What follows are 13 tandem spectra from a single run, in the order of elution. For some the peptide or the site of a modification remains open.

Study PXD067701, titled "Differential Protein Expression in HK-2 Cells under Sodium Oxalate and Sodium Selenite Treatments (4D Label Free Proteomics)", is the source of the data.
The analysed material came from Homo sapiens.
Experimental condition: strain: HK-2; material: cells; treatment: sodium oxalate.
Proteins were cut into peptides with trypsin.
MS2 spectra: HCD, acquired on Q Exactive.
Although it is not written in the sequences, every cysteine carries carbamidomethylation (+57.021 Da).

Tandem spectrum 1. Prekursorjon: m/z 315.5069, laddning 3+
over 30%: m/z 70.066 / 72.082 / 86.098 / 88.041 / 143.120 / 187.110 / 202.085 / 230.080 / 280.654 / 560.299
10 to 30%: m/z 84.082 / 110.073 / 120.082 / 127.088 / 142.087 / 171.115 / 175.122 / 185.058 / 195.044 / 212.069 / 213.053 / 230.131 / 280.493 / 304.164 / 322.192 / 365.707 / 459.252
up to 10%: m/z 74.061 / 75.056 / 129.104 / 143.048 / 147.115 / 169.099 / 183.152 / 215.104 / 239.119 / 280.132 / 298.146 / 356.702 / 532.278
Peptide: DVGITHFR [very high, 98%]
Chemical formula: C42H65N13O12; Intensity explained: 63%; Protein's organism: Homo sapiens; Specificity: one end was not made by the enzyme; Stretches of unproven order: D1-V2, G3-I4
Marked peaks:
72.082 → imm. V
74.061 → imm. T
86.098 → imm. L/I
88.041 → a1+
110.073 → imm. H
120.082 → imm. F
143.120 → int GI-CO
171.115 → int GI
175.122 → y1+
187.110 → a2+
215.104 → b2+
230.131 → y3++
239.119 → int TH
280.654 → y4++
322.192 → y2+
356.702 → y6-H2O++
365.707 → y6++
459.252 → y3+
560.299 → y4+

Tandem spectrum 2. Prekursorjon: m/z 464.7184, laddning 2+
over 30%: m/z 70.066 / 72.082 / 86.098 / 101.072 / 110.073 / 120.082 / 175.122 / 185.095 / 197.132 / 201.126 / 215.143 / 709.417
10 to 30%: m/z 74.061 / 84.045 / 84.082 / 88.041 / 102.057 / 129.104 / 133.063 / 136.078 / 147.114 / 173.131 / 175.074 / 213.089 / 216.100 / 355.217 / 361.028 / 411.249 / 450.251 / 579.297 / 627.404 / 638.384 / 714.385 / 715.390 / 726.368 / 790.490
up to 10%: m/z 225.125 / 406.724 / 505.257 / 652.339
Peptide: DSFEQFR [moderate, 65%]
Marked peaks:
84.045 → imm. E-H2O
88.041 → a1+
101.072 → imm. Q
102.057 → imm. E
120.082 → imm. F
175.074 → a2+
175.122 → y1+
450.251 → y3+
579.297 → y4+
726.368 → y5+

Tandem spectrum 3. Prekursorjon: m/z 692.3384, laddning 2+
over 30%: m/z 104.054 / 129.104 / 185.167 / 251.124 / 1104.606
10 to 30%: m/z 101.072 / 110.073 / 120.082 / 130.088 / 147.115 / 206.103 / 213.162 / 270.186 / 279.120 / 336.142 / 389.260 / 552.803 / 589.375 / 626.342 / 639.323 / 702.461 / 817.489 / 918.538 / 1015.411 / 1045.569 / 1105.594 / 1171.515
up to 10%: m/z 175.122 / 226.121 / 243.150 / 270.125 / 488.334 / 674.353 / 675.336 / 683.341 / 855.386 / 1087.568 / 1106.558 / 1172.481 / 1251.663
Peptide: LVGVCYTEDEAK [high, 90%]
Chemical formula: C59H94N14O22S; Intensity explained: 27%; Protein's organism: Homo sapiens; Specificity: one end was not made by the enzyme; Stretches of unproven order: L1-V2, Y6-A11
Marked peaks:
129.104 → y1-H2O+
130.088 → y1-NH3+
147.115 → y1+
185.167 → a2+
213.162 → b2+
270.186 → b3+
674.353 → b6-H2O+
683.341 → prec-H2O++
855.386 → y7+
1015.411 → y8+
1171.515 → y10+

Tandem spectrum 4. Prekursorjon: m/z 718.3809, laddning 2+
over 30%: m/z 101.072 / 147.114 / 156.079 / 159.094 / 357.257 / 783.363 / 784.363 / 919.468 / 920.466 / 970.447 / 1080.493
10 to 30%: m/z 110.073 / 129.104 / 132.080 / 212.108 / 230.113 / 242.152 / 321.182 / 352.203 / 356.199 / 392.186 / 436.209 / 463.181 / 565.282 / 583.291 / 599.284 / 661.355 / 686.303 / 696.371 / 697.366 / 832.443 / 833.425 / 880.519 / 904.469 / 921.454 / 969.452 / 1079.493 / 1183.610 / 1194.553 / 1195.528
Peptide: NPDTQWITKPVH [low, 40%]
Marked peaks:
101.072 → imm. Q
110.073 → imm. H
156.079 → y1+
159.094 → imm. W
352.203 → y3+
661.355 → y11++
880.519 → y7+

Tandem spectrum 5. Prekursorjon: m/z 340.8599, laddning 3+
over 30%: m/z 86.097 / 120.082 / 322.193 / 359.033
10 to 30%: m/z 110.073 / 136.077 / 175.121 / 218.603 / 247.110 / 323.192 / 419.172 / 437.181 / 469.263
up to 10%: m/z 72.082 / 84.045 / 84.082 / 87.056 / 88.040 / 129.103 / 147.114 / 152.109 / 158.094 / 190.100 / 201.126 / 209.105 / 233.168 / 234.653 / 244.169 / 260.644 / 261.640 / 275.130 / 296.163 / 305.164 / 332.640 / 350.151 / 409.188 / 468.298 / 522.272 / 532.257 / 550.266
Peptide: unknown

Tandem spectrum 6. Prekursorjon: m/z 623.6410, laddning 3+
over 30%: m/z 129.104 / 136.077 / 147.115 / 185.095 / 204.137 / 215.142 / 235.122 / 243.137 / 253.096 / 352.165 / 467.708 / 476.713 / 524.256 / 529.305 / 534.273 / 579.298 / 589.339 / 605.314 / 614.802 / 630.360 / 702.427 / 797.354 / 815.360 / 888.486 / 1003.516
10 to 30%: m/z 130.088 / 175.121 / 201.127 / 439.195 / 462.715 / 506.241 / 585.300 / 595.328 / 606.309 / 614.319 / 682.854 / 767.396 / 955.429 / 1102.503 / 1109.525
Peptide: DPYEHEALFHTPVEGK [high, 90%]
Chemical formula: C85H121N21O27; Intensity explained: 33%; Protein's organism: Homo sapiens; Specificity: one end was not made by the enzyme; Stretches of unproven order: P2-E4, E6-L8, P12-E14
Marked peaks:
129.104 → y1-H2O+
130.088 → y1-NH3+
136.077 → imm. Y
147.115 → y1+
185.095 → a2+
204.137 → y2+
529.305 → y5+
585.300 → y15+++
605.314 → y11-H2O++
614.319 → y11++
630.360 → y6+
682.854 → y12++
955.429 → b8+
1102.503 → b9+

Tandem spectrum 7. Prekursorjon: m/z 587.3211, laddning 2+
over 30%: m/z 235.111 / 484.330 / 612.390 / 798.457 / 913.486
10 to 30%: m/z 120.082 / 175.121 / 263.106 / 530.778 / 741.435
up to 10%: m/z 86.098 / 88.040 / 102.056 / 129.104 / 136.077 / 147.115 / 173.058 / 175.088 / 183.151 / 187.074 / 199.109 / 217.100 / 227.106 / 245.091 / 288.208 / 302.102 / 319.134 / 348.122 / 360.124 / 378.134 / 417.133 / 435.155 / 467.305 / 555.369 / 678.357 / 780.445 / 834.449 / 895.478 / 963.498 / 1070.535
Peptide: LPEGVAMEVTK [moderate, 80%]
Marked peaks:
86.098 → imm. L/I
102.056 → imm. E
129.104 → y1-H2O+
147.115 → y1+
183.151 → a2+
530.778 → y10++
678.357 → y6+
834.449 → y8+
963.498 → y9+

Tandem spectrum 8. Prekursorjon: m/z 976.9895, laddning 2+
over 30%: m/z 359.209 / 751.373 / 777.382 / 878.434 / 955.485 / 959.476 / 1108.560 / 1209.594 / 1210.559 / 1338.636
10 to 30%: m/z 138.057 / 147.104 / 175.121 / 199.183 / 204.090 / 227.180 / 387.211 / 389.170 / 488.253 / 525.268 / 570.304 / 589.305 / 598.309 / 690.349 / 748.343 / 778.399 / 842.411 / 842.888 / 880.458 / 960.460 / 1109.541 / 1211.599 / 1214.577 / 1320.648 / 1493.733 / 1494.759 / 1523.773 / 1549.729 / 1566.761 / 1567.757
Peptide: LLCGK[Carbamyl]ETMVTSTTEPSR [high, 90%]
Chemical formula: C79H137N23O30S2; Intensity explained: 51%; Protein's organism: Homo sapiens; Stretches of unproven order: G4-K5, T7-V9, P15-S16
Marked peaks:
175.121 → y1+
199.183 → a2+
227.180 → b2+
359.209 → y3+
387.211 → b3+
488.253 → y4+
589.305 → y5+
598.309 → b5-NH3+
690.349 → y6+
777.382 → y7+
878.434 → y8+
1209.594 → y11+
1338.636 → y12+
1549.729 → y14-NH3+
1566.761 → y14+
1567.757 → y14+ iso1

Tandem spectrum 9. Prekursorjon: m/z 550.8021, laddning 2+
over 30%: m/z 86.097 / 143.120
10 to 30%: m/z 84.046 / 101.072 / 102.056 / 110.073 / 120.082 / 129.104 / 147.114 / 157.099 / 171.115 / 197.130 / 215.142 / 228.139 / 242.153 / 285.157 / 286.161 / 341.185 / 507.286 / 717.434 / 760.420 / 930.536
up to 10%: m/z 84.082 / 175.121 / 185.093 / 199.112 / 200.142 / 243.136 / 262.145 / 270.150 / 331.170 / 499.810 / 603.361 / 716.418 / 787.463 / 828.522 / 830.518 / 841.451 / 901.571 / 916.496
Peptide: SPEALDLLDK [high, 85%]
Chemical formula: C48H81N11O18; Intensity explained: 41%; Protein's organism: Homo sapiens; Specificity: one end was not made by the enzyme; Stretches of unproven order: L5-L8
Marked peaks:
84.046 → imm. E-H2O
84.082 → imm. K-NH3
86.097 → imm. L/I
102.056 → imm. E
129.104 → y1-H2O+
147.114 → y1+
157.099 → a2+
185.093 → b2+
262.145 → y2+
507.286 → y9++
716.418 → y6+
787.463 → y7+
916.496 → y8+

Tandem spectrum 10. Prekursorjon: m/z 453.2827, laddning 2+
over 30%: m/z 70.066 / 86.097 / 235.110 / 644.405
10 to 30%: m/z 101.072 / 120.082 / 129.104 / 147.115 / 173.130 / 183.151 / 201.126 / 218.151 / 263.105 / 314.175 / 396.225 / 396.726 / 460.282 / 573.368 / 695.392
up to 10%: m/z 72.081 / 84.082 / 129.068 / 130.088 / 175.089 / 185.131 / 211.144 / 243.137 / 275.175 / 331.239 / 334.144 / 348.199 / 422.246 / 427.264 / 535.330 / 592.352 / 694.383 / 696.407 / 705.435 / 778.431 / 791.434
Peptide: SLIAVFQK [high, 85%]
Chemical formula: C43H72N10O11; Intensity explained: 35%; Protein's organism: Homo sapiens; Specificity: one end was not made by the enzyme; Stretches of unproven order: S1-L2, A4-V5
Marked peaks:
72.081 → imm. V
84.082 → imm. K-NH3
86.097 → imm. L/I
101.072 → imm. Q
120.082 → imm. F
129.104 → y1-H2O+
130.088 → y1-NH3+
147.115 → y1+
173.130 → a2+
201.126 → b2+
275.175 → y2+
422.246 → y3+
592.352 → y5+
705.435 → y6+

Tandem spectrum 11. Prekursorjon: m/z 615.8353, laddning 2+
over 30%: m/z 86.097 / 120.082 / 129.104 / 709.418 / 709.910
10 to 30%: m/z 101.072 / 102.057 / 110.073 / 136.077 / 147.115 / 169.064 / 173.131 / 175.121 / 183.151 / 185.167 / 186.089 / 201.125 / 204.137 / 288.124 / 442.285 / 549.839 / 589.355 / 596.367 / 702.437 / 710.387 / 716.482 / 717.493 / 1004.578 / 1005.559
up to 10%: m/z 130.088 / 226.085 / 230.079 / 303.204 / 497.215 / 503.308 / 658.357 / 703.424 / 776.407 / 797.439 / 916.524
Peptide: GQEDVLFPVAR [very high, 99%]
Chemical formula: C55H87N15O17; Intensity explained: 38%; Protein's organism: Homo sapiens; Specificity: one end was not made by the enzyme; Stretches of unproven order: G1-Q2, D4-V5, P8-A10
Marked peaks:
86.097 → imm. L/I
101.072 → imm. Q
102.057 → imm. E
120.082 → imm. F
169.064 → b2-NH3+
175.121 → y1+
186.089 → b2+
442.285 → y4+
589.355 → y5+
702.437 → y6+
916.524 → y8+

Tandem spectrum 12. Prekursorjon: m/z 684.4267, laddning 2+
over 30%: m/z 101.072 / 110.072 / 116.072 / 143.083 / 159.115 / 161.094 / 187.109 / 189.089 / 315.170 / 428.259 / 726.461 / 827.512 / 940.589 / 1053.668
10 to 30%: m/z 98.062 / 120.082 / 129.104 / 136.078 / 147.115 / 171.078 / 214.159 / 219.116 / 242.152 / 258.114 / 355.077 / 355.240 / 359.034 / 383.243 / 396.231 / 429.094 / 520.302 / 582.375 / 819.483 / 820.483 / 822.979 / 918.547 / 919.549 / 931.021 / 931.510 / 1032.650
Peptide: SVQLLTPANLLAK [very high, 99%]
Chemical formula: C62H110N16O18; Intensity explained: 52%; Protein's organism: Homo sapiens; Specificity: one end was not made by the enzyme; Stretches of unproven order: S1-V2, P7-A12
Marked peaks:
101.072 → imm. Q
129.104 → y1-H2O+
147.115 → y1+
159.115 → a2+
187.109 → b2+
315.170 → b3+
355.240 → int QLL
396.231 → int PANL
428.259 → b4+
582.375 → y11-H2O++
726.461 → y7+
827.512 → y8+
940.589 → y9+
1053.668 → y10+

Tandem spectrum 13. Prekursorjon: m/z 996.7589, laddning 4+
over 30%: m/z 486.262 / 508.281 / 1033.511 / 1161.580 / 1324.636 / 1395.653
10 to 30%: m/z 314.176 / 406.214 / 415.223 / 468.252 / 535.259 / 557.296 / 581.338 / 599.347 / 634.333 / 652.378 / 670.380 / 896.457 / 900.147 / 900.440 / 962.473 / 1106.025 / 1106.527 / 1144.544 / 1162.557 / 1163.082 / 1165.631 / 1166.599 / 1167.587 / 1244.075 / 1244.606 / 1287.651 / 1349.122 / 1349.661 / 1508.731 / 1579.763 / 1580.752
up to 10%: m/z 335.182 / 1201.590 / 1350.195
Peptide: VLQN[Deamidated]GGDKLETMPLYLEDDIRPDIKDDIYDPTYK [low, 55%]
Marked peaks:
508.281 → y4+
1106.025 → y18++
1106.527 → y18++ iso1
1162.557 → y19++
1201.590 → b21++
1244.075 → y20++